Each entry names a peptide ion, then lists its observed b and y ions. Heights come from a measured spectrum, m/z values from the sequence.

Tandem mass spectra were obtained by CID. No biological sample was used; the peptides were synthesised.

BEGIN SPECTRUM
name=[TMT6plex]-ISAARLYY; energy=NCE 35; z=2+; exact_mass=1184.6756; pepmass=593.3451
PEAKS
182.081 <30> = y1
343.254 <330> = b1
345.145 <170> = y2
364.734 <810> = b5++
421.276 <210> = b6++
422.222 <40> = y7++
430.286 <240> = b2
458.229 <20> = y3
501.323 <230> = b3
502.808 <1000> = b7++
572.361 <270> = b4
614.330 <40> = y4
685.367 <80> = y5
728.462 <40> = b5
756.404 <130> = y6
841.546 <30> = b6
843.436 <970> = y7
1004.609 <20> = b7
END SPECTRUM

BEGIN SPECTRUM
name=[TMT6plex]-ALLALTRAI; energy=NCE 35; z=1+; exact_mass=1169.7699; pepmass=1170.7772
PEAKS
359.240 <40> = y3
414.291 <330> = b2
460.288 <30> = y4
527.375 <690> = b3
573.372 <60> = y5
598.413 <990> = b4
644.409 <100> = y6
711.497 <840> = b5
757.493 <70> = y7
812.544 <490> = b6
870.577 <60> = y8
968.645 <1000> = b7
1039.682 <670> = b8
END SPECTRUM

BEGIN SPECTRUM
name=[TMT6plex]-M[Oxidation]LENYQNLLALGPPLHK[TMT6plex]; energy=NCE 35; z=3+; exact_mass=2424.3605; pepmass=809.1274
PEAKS
362.239 <20> = y4++
376.276 <90> = y1
377.206 <20> = b1
410.766 <350> = y5++
439.276 <110> = y6++
490.290 <20> = b2
495.819 <70> = y7++
513.335 <110> = y2
531.337 <50> = y8++
587.879 <30> = y9++
619.332 <40> = b3
626.419 <1000> = y3
644.421 <10> = y10++
701.443 <10> = y11++
723.471 <120> = y4
733.375 <60> = b4
820.524 <400> = y5
877.546 <410> = y6
896.439 <60> = b5
904.025 <10> = y14++
990.630 <130> = y7
1024.497 <50> = b6
1025.553 <50> = b16++
1061.667 <110> = y8
1138.540 <60> = b7
1174.751 <40> = y9
1251.624 <50> = b8
1364.708 <30> = b9
1435.745 <30> = b10
1548.829 <40> = b11
1605.851 <60> = b12
END SPECTRUM

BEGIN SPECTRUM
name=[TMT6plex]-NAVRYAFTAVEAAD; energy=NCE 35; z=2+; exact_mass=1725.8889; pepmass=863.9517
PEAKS
344.213 <20> = b1
405.162 <10> = y4
415.250 <20> = b2
514.319 <20> = b3
526.298 <20> = b7++
576.822 <70> = b8++
612.340 <310> = b9++
661.875 <290> = b10++
670.420 <30> = b4
676.315 <10> = y7
692.349 <20> = y13++
726.396 <1000> = b11++
761.914 <910> = b12++
797.433 <640> = b13++
823.383 <20> = y8
833.483 <50> = b5
904.520 <50> = b6
1051.589 <50> = b7
1152.636 <40> = b8
1213.585 <20> = y11
1223.673 <70> = b9
1312.653 <20> = y12
1322.742 <90> = b10
1383.690 <20> = y13
1451.784 <40> = b11
END SPECTRUM

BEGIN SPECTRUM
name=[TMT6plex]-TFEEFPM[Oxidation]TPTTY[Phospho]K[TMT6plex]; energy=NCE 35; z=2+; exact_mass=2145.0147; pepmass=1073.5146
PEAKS
331.218 <20> = b1
376.276 <150> = y1
478.286 <50> = b2
607.329 <200> = b3
619.305 <40> = y2
632.298 <10> = y8++
720.353 <60> = y3
736.371 <510> = b4
770.354 <10> = y10++
821.401 <60> = y4
883.440 <1000> = b5
908.409 <20> = y12++
918.453 <370> = y5
980.493 <70> = b6
1019.501 <680> = y6
1127.528 <70> = b7
1166.537 <80> = y7
1228.576 <170> = b8
1263.589 <530> = y8
1410.658 <150> = y9
1426.676 <30> = b10
1527.724 <20> = b11
1539.700 <20> = y10
1770.754 <20> = b12
1815.811 <20> = y12
END SPECTRUM

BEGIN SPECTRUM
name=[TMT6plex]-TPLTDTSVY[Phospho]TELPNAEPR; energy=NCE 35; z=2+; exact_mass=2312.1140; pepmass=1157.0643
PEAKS
331.218 <90> = b1
401.214 <50> = y3
428.271 <20> = b2
472.251 <90> = y4
541.355 <240> = b3
586.294 <30> = y5
635.279 <20> = y10++
642.402 <90> = b4
683.347 <950> = y6
684.813 <350> = y11++
757.429 <1000> = b5
778.853 <50> = y13++
796.431 <450> = y7
858.477 <200> = b6
886.891 <40> = y15++
925.474 <110> = y8
943.433 <10> = y16++
945.509 <70> = b7
991.959 <40> = y17++
1026.521 <260> = y9
1044.578 <280> = b8
1269.551 <240> = y10
1287.607 <110> = b9
1368.620 <100> = y11
1388.655 <30> = b10
1455.652 <220> = y12
1517.697 <170> = b11
1556.699 <640> = y13
1630.781 <480> = b12
1671.726 <140> = y14
1727.834 <20> = b13
1772.774 <110> = y15
1841.877 <40> = b14
1885.858 <80> = y16
1912.914 <40> = b15
1982.911 <230> = y17
END SPECTRUM

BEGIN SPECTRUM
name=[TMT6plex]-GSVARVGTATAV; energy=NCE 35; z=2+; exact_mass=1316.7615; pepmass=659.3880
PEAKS
287.192 <20> = b1
290.171 <20> = y3
374.224 <80> = b2
400.253 <10> = b6++
428.764 <30> = b7++
462.256 <80> = y5
472.780 <20> = y10++
473.292 <150> = b3
479.288 <90> = b8++
514.806 <180> = b9++
516.296 <30> = y11++
544.329 <190> = b4
565.330 <850> = b10++
600.849 <1000> = b11++
618.346 <30> = y7
700.430 <60> = b5
774.447 <40> = y8
799.499 <30> = b6
845.484 <160> = y9
856.520 <20> = b7
944.552 <60> = y10
957.568 <30> = b8
1028.605 <50> = b9
1031.584 <30> = y11
1129.653 <20> = b10
1200.690 <20> = b11
END SPECTRUM

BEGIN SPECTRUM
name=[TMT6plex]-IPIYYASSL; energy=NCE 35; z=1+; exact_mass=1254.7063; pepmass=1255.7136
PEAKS
440.307 <50> = b2
540.266 <40> = y5
553.391 <310> = b3
703.330 <60> = y6
716.454 <620> = b4
879.518 <900> = b5
913.467 <700> = y8
950.555 <1000> = b6
1037.587 <780> = b7
1124.619 <510> = b8
END SPECTRUM

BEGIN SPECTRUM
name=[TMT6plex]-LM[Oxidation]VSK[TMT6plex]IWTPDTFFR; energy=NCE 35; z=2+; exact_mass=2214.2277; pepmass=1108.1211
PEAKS
570.303 <1000> = y4
782.383 <428> = y6
883.431 <286> = y7
1033.648 <143> = b5
1069.510 <286> = y8
1146.732 <143> = b6
1332.811 <143> = b7
1433.859 <143> = b8
1645.939 <571> = b10
END SPECTRUM

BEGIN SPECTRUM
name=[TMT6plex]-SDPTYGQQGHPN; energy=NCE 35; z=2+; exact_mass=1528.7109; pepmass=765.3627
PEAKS
230.114 <70> = y2
317.202 <40> = b1
367.172 <10> = y3
424.194 <30> = y4
432.229 <700> = b2
552.253 <20> = y5
630.330 <60> = b4
650.810 <1000> = b10++
699.336 <80> = b11++
737.333 <50> = y7
793.393 <110> = b5
850.414 <40> = b6
900.396 <20> = y8
978.473 <120> = b7
1098.496 <510> = y10
1106.532 <180> = b8
1163.553 <300> = b9
1213.523 <10> = y11
1300.612 <240> = b10
END SPECTRUM